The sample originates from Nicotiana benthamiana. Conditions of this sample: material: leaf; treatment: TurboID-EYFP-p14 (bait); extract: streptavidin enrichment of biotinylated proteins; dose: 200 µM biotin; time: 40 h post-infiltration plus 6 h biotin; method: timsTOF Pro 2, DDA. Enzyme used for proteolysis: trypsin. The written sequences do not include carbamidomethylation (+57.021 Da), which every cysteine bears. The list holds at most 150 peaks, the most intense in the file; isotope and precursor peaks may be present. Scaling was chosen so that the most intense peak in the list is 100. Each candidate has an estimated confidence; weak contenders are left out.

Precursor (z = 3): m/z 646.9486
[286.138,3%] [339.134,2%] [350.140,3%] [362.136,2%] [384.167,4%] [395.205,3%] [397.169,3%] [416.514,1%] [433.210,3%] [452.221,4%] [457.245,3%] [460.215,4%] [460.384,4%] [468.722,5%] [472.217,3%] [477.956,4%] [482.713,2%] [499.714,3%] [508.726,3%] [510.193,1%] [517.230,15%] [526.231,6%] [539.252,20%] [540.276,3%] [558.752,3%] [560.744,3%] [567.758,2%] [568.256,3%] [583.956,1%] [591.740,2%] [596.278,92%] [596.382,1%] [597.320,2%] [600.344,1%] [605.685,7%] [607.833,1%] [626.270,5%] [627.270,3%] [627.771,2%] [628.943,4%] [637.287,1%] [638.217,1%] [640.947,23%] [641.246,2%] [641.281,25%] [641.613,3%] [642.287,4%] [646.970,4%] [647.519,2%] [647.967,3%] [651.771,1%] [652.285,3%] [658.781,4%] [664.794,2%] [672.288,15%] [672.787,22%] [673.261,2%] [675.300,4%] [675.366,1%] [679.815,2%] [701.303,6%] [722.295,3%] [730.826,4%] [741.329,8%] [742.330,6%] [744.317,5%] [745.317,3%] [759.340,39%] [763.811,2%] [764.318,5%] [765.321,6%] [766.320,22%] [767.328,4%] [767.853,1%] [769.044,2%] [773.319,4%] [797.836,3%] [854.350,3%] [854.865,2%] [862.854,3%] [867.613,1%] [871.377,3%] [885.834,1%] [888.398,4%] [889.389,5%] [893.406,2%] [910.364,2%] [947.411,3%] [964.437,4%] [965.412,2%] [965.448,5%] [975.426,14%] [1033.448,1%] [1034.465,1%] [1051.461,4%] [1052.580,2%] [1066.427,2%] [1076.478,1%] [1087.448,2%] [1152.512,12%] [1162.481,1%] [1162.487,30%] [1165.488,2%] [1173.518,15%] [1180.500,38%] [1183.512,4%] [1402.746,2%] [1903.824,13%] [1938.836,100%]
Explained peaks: 395.21 [y3], 452.22 [y4], 539.25 [y5], 596.28 [y6], 759.34 [y7], 888.40 [y8], 975.43 [y9], 1076.48 [y10], 1173.52 [y11], 651.77 [y12++], 797.84 [y14++], 637.29 [b5], 766.32 [b6], 964.44 [b8], 482.71 [b8++], 1051.46 [b9], 526.23 [b9++], 1180.50 [b10], 672.29 [b11++], 744.32 [b13++], 854.35 [b15++], 741.33 [y7-H2O], 947.41 [b8-NH3], 1033.45 [b9-H2O], 517.23 [b9-H2O++], 1162.49 [b10-H2O], 763.81 [b14-H2O++], 764.32 [b14-NH3++], 1152.51 [a10], 640.95 [p-H2O+++], 1938.84 [p], 286.14 [PTS internal], 641.28 [p-H2O+++ 13C], 641.61 [p-H2O+++ 13C2], 672.79 [b11++ 13C], 742.33 [y7-H2O 13C], 767.33 [b6 13C], 965.45 [b8 13C]
Top hit: KSEYEEPTSEYGSGYGR [almost certain]
Mods: none; Elemental formula: C83H119N21O33; Calculated monoisotopic mass: 1937.8279 Da; Precursor mass error: -2.0 ppm; Explained intensity: 74%; Bond coverage: 12 of 16; Precursor neutral mass: 1937.824 Da